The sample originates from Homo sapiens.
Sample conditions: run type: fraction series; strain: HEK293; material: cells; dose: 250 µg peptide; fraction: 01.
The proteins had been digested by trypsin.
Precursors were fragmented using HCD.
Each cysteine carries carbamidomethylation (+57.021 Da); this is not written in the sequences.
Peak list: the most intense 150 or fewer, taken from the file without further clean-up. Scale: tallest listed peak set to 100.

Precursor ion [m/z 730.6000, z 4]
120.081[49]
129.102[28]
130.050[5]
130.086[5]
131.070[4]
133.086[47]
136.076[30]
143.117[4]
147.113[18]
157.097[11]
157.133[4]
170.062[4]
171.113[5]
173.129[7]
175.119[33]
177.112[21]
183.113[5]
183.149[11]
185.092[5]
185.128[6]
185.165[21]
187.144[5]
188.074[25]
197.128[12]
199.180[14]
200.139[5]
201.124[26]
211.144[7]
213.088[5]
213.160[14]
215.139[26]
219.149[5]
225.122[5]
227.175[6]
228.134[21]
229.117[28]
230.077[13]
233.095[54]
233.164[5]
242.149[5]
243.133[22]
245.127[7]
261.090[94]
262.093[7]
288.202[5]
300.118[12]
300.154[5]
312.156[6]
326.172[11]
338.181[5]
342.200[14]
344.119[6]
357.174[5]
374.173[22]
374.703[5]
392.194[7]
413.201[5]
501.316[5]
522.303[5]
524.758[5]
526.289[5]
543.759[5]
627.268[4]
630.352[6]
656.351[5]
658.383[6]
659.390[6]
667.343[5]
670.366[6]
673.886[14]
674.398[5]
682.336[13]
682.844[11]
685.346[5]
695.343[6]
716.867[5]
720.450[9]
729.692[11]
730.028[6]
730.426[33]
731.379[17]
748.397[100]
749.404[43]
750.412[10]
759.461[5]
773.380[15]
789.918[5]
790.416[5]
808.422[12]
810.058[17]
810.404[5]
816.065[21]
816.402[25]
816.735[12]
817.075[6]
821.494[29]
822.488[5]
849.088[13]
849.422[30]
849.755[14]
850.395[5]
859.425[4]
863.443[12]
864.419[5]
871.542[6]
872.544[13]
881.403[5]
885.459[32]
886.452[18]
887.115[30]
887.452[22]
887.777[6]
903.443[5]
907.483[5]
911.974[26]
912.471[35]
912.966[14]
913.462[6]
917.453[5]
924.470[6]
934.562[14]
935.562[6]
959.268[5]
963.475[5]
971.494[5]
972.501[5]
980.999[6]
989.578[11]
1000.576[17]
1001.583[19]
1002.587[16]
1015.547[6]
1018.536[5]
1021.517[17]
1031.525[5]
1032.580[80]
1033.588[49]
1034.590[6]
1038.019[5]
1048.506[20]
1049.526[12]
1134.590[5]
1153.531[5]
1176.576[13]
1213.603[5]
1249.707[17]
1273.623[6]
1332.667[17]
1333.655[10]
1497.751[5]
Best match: MEIVELEDHPFFVGVQYHPEFLSR with an M+1 precursor
Estimated probability: 90%
Next best: none
Chemical formula: C136H196N32O38S | Species: Homo sapiens
Matched peaks: 120.081 Imm-F, 136.076 Imm-Y, 175.119 y1, 233.095 a2, 245.127 y2-NH3, 261.090 b2, 262.093 b2 M+1, 326.172 y5^2+, 342.200 internal EIV, 374.173 b3, 374.703 y6^2+, 392.194 internal PFF, 522.303 y4, 524.758 y8^2+, 748.397 y6, 749.404 y6 M+1, 750.412 y6 M+2, 789.918 y13^2+, 790.416 y13^2+ M+1, 816.065 y20^3+, 816.402 y20^3+ M+1, 816.735 y20^3+ M+2, 817.075 y20^3+ M+3, 849.088 y21^3+, 849.422 y21^3+ M+1, 849.755 y21^3+ M+2, 863.443 y14^2+, 885.459 y7, 903.443 y15-NH3^2+, 911.974 y15^2+, 912.471 y15^2+ M+1, 912.966 y15^2+ M+2, 913.462 y15^2+ M+3, 971.494 y16-H2O^2+, 1038.019 y17^2+, 1048.506 y8, 1176.576 y9, 1332.667 y11